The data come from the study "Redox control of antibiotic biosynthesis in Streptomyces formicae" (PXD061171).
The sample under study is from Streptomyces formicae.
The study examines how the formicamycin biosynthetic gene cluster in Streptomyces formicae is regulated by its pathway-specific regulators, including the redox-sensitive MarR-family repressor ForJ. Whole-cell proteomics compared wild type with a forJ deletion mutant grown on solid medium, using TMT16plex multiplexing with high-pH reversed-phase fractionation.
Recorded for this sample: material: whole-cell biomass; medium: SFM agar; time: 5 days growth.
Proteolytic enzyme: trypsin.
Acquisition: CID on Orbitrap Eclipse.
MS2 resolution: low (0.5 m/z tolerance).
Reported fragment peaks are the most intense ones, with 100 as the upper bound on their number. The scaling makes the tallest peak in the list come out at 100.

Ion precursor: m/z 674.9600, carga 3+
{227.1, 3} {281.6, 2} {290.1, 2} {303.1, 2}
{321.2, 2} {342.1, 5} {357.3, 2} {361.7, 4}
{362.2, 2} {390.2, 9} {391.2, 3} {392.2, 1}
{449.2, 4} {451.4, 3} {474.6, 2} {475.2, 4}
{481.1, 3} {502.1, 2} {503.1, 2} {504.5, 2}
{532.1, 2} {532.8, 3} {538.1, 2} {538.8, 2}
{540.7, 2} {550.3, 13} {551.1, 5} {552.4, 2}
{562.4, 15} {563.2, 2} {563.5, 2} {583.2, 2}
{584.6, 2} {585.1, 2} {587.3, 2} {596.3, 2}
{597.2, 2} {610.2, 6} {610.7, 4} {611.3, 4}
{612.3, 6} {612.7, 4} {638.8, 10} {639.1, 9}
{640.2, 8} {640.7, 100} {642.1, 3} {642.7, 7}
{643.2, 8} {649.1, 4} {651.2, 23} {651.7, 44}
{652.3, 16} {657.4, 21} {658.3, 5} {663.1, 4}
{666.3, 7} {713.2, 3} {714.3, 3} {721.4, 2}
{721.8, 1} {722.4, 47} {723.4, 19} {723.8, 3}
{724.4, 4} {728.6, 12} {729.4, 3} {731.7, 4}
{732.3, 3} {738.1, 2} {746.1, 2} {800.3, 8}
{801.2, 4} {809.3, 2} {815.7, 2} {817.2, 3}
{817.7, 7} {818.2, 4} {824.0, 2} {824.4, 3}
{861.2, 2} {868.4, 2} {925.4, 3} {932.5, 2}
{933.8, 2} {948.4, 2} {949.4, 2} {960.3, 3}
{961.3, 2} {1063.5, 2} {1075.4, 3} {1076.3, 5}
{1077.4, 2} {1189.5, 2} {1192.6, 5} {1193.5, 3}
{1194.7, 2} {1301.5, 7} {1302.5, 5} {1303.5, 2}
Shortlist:
1. (+304.21)-SGLC(+57.02)PEDC(+57.02)SYC(+57.02)SQR (99%)
Formula: C74[13C]7H128N22[15N]2O30S3
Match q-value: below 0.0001
Protein's organism: Streptomyces formicae
Measured neutral mass: 2021.858 Da
Labelled peaks: b4 = 722.4; y10^2 = 651.7; b4 iso1 = 723.4; b3 = 562.4; y4 = 550.3; b10-18^2 = 728.6; y3 = 390.2; y6 = 800.3; y10 = 1301.5; b8^2 = 612.3; y10 iso1 = 1302.5; y4 iso1 = 551.1; y6 iso1 = 801.2; b2 = 449.2; y8 = 1075.4; y5 = 713.2; y7 = 960.3; y3 iso1 = 391.2; b3 iso1 = 563.2; y7 iso1 = 961.3; b6 = 948.4; b7 = 1063.5